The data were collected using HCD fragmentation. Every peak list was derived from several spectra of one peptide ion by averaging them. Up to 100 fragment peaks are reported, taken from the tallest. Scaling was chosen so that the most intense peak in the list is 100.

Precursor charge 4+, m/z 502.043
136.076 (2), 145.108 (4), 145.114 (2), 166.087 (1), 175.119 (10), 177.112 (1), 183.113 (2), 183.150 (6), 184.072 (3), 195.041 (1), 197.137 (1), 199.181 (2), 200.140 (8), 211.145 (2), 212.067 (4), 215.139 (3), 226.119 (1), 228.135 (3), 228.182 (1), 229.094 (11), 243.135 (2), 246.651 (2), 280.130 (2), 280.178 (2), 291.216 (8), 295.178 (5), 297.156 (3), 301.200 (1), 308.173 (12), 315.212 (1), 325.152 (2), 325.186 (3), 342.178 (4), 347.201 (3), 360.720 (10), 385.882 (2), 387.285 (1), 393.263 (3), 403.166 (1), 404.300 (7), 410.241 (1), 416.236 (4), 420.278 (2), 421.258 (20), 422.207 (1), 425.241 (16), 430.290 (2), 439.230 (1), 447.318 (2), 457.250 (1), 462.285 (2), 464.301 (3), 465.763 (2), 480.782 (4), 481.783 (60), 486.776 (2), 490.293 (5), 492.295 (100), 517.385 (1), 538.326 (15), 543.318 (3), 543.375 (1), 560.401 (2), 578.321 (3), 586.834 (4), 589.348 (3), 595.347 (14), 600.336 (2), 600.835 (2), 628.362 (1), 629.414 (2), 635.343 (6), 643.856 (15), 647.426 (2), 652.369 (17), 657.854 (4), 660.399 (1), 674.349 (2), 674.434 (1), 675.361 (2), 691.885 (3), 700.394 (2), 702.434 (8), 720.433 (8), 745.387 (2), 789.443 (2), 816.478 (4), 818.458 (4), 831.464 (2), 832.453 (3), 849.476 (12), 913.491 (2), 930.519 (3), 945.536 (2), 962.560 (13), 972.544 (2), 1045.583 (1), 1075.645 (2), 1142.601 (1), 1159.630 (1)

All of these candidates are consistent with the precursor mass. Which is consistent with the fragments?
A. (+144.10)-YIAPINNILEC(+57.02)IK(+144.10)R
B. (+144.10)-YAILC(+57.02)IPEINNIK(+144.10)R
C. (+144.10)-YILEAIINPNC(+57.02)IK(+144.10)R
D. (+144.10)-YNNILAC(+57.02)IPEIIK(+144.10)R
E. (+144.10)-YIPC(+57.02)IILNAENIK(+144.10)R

A - (+144.10)-YIAPINNILEC(+57.02)IK(+144.10)R.

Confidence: 0.99
What each peak is:
ion	m/z
immonium Y	136.08
tag ion	145.11
y1	175.12
PI-CO internal	183.15
IN-CO internal	200.14
PI internal	211.15
LE-CO internal	215.14
IN internal	228.14
NN internal	229.09
LE internal	243.14
a1	280.18
b1	308.17
PIN internal	325.19
INN internal	342.18
y4^2	360.72
a2	393.26
LEC(+57.02) internal	403.17
y5-H2O^2	416.24
b2	421.26
y5^2	425.24
y2-NH3	430.29
PINN internal	439.23
y2	447.32
a3	464.30
y6^2	481.78
b3	492.30
y7^2	538.33
y3-NH3	543.38
y3	560.40
y8-NH3^2	586.83
b4	589.35
y8^2	595.35
y9-NH3^2	643.86
y9^2	652.37
a5	674.43
EC(+57.02)IK(+144.10) internal	675.36
y10-NH3^2	700.39
b5	702.43
y4	720.43
b6	816.48
y5-H2O	831.46
y5-NH3	832.45
y5	849.48
b7-NH3	913.49
b7	930.52
y6-NH3	945.54
y6	962.56
y7	1075.65